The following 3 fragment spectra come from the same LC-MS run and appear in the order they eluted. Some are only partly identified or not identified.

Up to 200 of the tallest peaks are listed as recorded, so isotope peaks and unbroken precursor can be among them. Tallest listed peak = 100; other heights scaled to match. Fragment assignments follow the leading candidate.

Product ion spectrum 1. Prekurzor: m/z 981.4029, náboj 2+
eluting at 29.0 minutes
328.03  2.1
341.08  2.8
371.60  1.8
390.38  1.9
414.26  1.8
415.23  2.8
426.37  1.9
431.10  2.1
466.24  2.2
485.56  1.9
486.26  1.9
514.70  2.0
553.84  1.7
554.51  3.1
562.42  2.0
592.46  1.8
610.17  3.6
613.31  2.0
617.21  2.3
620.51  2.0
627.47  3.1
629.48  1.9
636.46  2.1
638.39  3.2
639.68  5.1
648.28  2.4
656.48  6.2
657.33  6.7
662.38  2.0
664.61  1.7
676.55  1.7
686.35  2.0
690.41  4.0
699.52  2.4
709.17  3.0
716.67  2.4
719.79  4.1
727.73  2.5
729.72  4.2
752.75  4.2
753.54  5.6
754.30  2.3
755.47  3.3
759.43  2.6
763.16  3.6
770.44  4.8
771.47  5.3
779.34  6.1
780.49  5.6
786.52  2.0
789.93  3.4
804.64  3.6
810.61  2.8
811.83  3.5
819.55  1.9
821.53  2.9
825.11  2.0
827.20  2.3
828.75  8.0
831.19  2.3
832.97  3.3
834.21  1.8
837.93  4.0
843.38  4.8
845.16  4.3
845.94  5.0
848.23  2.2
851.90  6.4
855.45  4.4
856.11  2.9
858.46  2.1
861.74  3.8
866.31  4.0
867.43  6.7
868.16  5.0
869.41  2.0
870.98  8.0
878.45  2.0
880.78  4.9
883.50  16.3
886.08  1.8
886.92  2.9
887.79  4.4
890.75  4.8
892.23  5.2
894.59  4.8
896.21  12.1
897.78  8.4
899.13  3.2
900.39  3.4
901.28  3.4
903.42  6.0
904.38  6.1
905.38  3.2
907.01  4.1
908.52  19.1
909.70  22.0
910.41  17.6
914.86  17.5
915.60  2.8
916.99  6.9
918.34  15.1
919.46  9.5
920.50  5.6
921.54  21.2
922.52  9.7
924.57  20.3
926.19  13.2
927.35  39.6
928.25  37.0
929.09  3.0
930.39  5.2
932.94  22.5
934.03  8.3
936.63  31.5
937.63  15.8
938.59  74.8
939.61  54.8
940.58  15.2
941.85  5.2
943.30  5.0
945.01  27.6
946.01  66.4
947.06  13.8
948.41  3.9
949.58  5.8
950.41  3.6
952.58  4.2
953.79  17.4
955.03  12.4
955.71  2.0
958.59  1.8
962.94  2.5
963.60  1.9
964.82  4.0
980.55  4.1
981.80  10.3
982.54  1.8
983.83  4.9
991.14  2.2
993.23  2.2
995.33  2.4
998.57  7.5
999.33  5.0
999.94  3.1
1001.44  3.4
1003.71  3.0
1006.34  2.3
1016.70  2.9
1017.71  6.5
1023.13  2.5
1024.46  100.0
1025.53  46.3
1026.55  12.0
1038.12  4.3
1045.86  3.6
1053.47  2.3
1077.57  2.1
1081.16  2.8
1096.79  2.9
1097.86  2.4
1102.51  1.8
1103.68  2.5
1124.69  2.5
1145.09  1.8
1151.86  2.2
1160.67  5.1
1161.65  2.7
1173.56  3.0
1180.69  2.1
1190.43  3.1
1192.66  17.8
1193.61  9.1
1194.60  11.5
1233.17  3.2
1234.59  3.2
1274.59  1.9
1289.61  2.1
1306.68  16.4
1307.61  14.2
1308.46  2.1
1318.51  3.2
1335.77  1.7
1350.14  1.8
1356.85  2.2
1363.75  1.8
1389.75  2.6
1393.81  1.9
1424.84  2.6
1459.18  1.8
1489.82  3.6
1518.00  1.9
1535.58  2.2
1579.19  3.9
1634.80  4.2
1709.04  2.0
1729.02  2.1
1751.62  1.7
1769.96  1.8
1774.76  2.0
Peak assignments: 1024.46 [y9] | 938.59 [b10] | 939.61 [b10 isotope] | 1025.53 [y9 isotope] | 927.35 [y8] | 921.54 [b10-NH3] | 1192.66 [y11] | 910.41 [y8-NH3] | 1306.68 [y12] | 1307.61 [y12 isotope] | 922.52 [b10-NH3 isotope] | 1193.61 [y11 isotope] | 867.43 [b9] | 656.48 [b7] | 753.54 [b8-NH3] | 770.44 [b8] | 1489.82 [b15] | 638.39 [b7-H2O] | 1077.57 [y10-H2O]
Proposed peptides:
1. AGEAPTENPAPPTQQS[Phospho]SAE: 60%
2. AGEAPTENPAPPTQQSS[Phospho]AE: 15%
3. AGEAPTENPAPPT[Phospho]QQSSAE: 10%
Same sequence; the site is what is uncertain.
Observed mass: 1960.791 Da

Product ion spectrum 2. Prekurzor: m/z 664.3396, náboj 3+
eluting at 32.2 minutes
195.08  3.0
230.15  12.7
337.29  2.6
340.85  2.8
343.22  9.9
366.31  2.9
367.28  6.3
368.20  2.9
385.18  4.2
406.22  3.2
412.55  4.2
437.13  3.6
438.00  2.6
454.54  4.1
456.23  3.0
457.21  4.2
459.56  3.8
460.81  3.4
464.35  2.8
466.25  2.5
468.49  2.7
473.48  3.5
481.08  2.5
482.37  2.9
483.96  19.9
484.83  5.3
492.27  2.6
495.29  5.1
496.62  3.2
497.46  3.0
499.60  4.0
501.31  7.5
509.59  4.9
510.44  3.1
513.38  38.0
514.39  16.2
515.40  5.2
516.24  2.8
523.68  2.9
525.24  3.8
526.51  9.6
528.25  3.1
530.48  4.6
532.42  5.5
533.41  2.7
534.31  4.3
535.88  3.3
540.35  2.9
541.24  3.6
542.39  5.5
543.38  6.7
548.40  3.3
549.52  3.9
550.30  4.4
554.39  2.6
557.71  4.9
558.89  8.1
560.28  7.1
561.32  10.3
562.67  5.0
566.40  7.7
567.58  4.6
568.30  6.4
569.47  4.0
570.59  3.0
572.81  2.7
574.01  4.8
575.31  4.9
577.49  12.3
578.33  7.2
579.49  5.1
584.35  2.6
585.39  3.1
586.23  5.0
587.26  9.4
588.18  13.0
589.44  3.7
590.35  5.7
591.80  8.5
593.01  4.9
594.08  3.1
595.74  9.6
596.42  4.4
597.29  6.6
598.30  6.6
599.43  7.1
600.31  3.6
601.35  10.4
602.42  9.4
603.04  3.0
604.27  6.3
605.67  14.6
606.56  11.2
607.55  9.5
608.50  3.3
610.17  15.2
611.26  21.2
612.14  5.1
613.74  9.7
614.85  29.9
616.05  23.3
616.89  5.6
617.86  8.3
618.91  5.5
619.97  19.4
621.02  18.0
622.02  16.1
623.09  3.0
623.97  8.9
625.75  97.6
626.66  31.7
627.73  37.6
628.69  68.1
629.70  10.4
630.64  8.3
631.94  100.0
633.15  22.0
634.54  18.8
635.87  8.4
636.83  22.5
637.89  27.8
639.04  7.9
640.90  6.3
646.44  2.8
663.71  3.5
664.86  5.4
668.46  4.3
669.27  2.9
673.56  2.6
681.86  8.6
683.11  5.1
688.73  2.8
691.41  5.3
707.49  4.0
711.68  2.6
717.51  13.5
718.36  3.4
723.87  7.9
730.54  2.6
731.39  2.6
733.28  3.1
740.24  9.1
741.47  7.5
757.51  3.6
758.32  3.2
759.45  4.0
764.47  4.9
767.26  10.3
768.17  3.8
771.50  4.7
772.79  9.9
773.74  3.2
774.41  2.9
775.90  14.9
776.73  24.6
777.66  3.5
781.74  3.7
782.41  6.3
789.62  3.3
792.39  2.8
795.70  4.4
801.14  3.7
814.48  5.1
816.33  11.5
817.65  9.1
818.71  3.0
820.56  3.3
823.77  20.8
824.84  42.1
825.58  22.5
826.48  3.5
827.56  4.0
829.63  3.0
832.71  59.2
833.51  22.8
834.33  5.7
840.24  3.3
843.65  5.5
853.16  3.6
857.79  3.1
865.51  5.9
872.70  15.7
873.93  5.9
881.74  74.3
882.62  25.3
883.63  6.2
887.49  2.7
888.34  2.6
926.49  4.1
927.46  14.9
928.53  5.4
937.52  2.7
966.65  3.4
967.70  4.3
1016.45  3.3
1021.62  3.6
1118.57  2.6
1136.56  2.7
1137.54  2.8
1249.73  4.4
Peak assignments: 631.94 [p-H3PO4³⁺] | 625.75 [b11²⁺] | 881.74 [y15²⁺] | 628.69 [y5] | 832.71 [y15-H3PO4²⁺] | 824.84 [y14²⁺] | 513.38 [y4] | 611.26 [y10²⁺ or y5-NH3] | 483.96 [y8²⁺] | 514.39 [y4 isotope] | 775.90 [y14-H3PO4²⁺] | 927.46 [b9-H3PO4] | 717.51 [y12²⁺] | 588.18 [y15³⁺] | 230.15 [b2] | 629.70 [y5 isotope] | 343.22 [b3] | 740.24 [b13²⁺] | 928.53 [b9-H3PO4 isotope] | 771.50 [b7] | 966.65 [y8]
Proposed peptides:
1. TQLSQGRSS[Phospho]PQLDPLRK: 70%
2. TQLSQGRS[Phospho]SPQLDPLRK: 20%
3. TQLS[Phospho]QGRSSPQLDPLRK: 10%
Same sequence; the site is what is uncertain.
Observed mass: 1989.997 Da

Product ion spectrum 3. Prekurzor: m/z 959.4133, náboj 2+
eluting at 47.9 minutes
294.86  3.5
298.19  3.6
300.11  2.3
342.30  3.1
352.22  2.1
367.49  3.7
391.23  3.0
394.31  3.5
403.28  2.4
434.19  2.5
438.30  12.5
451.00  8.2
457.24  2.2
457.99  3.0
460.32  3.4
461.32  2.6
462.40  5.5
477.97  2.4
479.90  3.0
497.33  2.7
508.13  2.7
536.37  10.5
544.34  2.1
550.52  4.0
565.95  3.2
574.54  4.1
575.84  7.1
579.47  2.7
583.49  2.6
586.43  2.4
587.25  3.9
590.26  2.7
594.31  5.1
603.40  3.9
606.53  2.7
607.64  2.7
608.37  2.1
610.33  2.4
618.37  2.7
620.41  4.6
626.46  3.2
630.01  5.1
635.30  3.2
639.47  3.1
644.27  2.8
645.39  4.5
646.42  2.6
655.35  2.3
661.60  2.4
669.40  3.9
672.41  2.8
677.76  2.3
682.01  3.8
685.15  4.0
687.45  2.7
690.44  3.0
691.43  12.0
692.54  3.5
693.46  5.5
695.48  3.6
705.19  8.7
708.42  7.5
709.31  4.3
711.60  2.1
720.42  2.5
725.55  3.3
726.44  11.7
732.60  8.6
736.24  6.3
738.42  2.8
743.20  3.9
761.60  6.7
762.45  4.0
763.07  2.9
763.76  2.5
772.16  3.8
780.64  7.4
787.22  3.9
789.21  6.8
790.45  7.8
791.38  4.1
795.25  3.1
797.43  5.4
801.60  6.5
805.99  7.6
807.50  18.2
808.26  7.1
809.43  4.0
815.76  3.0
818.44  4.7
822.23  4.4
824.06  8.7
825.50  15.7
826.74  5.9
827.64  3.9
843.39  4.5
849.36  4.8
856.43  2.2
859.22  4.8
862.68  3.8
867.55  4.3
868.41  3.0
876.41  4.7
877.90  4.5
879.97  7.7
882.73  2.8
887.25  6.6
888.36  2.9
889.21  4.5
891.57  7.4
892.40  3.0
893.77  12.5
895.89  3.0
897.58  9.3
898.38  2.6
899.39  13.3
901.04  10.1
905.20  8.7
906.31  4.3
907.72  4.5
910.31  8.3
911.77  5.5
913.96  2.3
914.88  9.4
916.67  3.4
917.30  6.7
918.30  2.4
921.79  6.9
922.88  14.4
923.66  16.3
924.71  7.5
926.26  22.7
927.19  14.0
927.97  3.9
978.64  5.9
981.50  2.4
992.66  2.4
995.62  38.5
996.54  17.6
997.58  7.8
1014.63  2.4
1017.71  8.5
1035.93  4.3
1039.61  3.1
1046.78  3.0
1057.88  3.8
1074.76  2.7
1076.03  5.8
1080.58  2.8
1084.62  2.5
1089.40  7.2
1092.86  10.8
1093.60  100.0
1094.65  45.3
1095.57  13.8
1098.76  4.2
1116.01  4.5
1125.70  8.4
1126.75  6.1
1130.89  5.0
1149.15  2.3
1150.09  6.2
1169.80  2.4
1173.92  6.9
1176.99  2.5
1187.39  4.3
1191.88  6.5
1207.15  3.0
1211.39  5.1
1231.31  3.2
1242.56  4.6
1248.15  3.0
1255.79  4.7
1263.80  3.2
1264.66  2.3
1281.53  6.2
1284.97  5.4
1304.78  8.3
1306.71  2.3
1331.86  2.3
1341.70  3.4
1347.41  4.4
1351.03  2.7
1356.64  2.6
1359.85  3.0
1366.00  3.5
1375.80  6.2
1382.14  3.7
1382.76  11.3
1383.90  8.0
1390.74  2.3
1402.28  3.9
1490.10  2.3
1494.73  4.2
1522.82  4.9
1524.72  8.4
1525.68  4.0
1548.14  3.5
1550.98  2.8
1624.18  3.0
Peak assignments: 1093.60 [y9] | 1094.65 [y9 isotope] | 995.62 [y9-H3PO4] | 807.50 [b8-H2O] | 996.54 [y8] | 825.50 [b8] | 899.39 [y7] | 438.30 [y4-H3PO4] | 1382.76 [b13] | 536.37 [y4] | 732.60 [y6] | 1524.72 [y14] | 1383.90 [b13 isotope] | 997.58 [y8 isotope] | 1525.68 [y14 isotope] | 394.31 [b3] | 618.37 [y5-NH3] | 655.35 [b6]
Proposed peptides:
1. M[Oxidation]FVSSSGLPPS[Phospho]PVPS[Phospho]PR: 90%
Mods: oxidation on M1, phosphorylation on S11 and phosphorylation on S15; Bond coverage: 7 of 16; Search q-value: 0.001; Observed mass: 1916.812 Da

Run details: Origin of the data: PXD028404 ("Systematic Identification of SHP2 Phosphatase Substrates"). organism=Homo sapiens. Conditions of this sample: strain: HEK293 SHP2 knockout; material: cells; genotype: SHP2 C459S/D425A substrate-trapping mutant; treatment: EGF. Protease: trypsin. Instrument: LTQ Orbitrap Velos; fragmentation: CID. Fragment masses are of low resolution, good to about 0.5 m/z.